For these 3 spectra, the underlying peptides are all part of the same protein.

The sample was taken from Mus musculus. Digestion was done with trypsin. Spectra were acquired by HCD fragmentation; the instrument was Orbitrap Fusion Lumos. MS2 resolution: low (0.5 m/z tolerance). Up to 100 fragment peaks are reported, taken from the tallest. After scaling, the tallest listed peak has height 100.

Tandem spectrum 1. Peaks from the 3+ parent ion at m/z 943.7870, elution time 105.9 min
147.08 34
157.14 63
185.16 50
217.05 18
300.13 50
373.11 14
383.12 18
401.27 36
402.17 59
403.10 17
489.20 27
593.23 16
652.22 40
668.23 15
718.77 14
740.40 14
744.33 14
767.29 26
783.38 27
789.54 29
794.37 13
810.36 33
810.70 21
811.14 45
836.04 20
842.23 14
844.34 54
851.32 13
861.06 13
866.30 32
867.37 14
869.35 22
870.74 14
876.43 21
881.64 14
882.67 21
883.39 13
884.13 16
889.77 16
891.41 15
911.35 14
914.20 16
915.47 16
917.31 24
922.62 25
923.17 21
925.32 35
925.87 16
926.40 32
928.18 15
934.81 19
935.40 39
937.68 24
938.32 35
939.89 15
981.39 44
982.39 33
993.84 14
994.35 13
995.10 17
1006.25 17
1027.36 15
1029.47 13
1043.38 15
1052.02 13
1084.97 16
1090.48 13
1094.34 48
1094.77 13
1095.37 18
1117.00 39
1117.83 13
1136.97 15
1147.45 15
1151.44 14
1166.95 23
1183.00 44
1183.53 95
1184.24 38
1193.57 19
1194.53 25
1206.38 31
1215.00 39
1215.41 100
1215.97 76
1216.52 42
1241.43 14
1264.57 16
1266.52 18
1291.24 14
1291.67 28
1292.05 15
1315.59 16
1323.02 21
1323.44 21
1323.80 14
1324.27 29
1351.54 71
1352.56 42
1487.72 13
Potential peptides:
1. ALDTPVM[+15.9949]VHM[+15.9949]DHVSAVLDVDYSPTGK 99%
Fragment annotation: {"147.08": "y1", "157.14": "a2", "185.16": "b2", "300.13": "b3", "383.12": "b4-H2O", "401.27": "b4", "402.17": "y4", "403.10": "y4 isotope", "489.20": "y5", "652.22": "y6", "744.33": "b7", "767.29": "y7", "783.38": "b14^2", "794.37": "y15^2", "844.34": "y23^3", "866.30": "y8", "867.37": "y8 isotope", "882.67": "y24^3", "925.87": "y17^2", "981.39": "y9", "993.84": "y18^2", "1043.38": "y19^2", "1094.34": "y10", "1117.00": "y20^2", "1166.95": "y21^2", "1193.57": "y11", "1215.41": "y22^2", "1264.57": "y12", "1323.44": "y24^2", "1351.54": "y13", "1352.56": "y13 isotope"}

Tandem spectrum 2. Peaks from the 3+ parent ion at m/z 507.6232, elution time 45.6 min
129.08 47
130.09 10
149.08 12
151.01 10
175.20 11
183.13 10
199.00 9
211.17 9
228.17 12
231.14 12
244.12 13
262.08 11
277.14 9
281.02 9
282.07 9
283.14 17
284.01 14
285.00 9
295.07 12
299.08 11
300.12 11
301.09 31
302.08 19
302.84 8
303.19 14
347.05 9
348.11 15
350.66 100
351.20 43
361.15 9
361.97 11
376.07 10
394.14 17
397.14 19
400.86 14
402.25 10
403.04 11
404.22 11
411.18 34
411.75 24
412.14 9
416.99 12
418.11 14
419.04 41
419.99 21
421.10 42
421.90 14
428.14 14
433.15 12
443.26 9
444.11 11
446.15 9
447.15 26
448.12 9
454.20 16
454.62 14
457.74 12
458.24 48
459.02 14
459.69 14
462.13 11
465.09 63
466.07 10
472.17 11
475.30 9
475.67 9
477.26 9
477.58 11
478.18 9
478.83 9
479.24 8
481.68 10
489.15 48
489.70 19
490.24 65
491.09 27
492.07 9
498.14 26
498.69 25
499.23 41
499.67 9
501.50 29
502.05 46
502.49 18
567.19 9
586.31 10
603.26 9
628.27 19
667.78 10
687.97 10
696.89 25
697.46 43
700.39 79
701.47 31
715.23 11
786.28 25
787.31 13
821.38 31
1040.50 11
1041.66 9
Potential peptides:
1. KHSKPGSVPIVSER 98%
Fragment annotation: {"175.20": "y1", "350.66": "y6^2", "361.97": "b7^2", "411.18": "b8^2", "465.09": "y13^3", "472.17": "y9^2 or y4-H2O", "490.24": "y4", "491.09": "y4 isotope", "603.26": "y5", "628.27": "y12^2", "696.89": "y13^2", "700.39": "y6", "701.47": "y6 isotope", "821.38": "b8", "1040.50": "y10", "1041.66": "y10 isotope"}

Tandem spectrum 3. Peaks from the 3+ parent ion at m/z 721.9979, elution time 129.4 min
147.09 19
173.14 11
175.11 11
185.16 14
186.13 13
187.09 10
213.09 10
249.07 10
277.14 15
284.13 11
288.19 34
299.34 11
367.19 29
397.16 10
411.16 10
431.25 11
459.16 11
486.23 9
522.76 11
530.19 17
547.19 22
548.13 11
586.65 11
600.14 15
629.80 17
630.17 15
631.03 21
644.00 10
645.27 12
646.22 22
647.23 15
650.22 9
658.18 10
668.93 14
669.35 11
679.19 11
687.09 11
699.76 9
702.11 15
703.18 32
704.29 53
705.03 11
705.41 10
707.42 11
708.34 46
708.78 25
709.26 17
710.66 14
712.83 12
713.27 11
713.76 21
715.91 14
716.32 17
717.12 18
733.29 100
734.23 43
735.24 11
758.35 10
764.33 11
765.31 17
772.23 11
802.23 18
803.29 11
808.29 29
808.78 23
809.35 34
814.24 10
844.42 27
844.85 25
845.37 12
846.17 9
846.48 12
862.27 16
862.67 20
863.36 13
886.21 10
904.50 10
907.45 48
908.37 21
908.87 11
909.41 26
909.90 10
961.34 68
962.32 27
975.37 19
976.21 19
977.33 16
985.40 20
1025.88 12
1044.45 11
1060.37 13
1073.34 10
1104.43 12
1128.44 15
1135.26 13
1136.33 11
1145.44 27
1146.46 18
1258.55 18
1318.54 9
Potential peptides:
1. DPVFATC[+57.0215]GQQVDIWDEQR 99%
Fragment annotation: {"175.11": "y1", "213.09": "b2", "284.13": "a3", "459.16": "b4", "530.19": "b5", "547.19": "y4", "548.13": "y4 isotope", "733.29": "y5", "734.23": "y5 isotope", "809.35": "b14^2", "846.48": "y6", "961.34": "y7", "962.32": "y7 isotope", "1060.37": "y8", "1104.43": "b10", "1318.54": "b12"}

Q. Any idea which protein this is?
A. DDB1- and CUL4-associated factor 13 (Dcaf13, Q6PAC3).

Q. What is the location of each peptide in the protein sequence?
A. DPVFATCGQQVDIWDEQR (168-185), ALDTPVMVHMDHVSAVLDVDYSPTGK (270-295), KHSKPGSVPIVSER (423-436).

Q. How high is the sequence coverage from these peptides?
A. The sequence coverage is 58 of 445 residues, equal to 13%.